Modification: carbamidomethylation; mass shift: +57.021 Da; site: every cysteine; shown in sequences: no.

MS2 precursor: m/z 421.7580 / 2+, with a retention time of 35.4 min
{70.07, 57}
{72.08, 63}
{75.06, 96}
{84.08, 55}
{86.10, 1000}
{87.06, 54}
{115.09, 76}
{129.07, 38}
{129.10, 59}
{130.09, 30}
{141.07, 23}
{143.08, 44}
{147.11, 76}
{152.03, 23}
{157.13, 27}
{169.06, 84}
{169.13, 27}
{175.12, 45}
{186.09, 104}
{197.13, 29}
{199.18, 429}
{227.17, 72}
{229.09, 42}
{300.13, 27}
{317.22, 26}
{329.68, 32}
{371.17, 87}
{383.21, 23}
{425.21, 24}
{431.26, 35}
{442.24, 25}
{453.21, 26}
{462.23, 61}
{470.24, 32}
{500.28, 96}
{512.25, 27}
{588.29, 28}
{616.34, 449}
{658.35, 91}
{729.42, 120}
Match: LLGQNAVK
Assignment confidence: 99%
Modified residues: none; Molecular formula: C37H67N11O11; Calculated mass: 841.5022 Da; Share of listed intensity explained: 71%; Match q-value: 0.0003; Protein's organism: Amycolatopsis mediterranei; Neutral mass: 841.501 Da; Residues the ladder does not order: G3-Q4, A6-V7
Marked peaks: imm V at 72.08 | imm K-NH3 at 84.08 | imm L/I at 86.10 | imm N at 87.06 | y1-H2O at 129.10 | y1-NH3 at 130.09 | y1 at 147.11 | int GQ at 186.09 | a2 at 199.18 | b2 at 227.17 | int GQN at 300.13 | y3 at 317.22 | int GQNA at 371.17 | y4 at 431.26 | y6 at 616.34 | y7 at 729.42

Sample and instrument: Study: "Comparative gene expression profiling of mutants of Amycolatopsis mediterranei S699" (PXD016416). In terms of species, the sample is from Amycolatopsis mediterranei S699. Sample conditions: material: cells. Digested with trypsin. The experiment used Q Exactive as its mass spectrometer.